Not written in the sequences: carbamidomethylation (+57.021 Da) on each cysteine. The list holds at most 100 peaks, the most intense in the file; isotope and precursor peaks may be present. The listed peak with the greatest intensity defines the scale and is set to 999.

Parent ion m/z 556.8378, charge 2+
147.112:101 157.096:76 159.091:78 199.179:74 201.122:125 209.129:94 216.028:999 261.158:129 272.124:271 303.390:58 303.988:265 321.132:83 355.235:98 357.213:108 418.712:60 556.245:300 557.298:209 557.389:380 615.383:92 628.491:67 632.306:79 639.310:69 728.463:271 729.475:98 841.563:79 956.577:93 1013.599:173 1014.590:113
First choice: VGDIIQIINK 99%
Modified residues: none
Elemental formula: C50H89N13O15
Calculated mass: 1111.6601 Da
Bonds covered: 7 of 9
Marked peaks: y1 (147.11), y2 (261.16), y5 (615.38), y6 (728.46), y7 (841.56), y8 (956.58), y9 (1013.60), b2 (157.10), b3 (272.12), y3-NH3 (357.21), int IIQ (355.24)

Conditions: Sample origin: Danio rerio. Recorded for this sample: material: photoreceptor outer segments (retina); genotype: bbs1 knockout; time: adult, 5 months; extract: sucrose gradient enriched outer segments. The peptides result from digestion with trypsin. Acquisition: HCD on Q Exactive HF.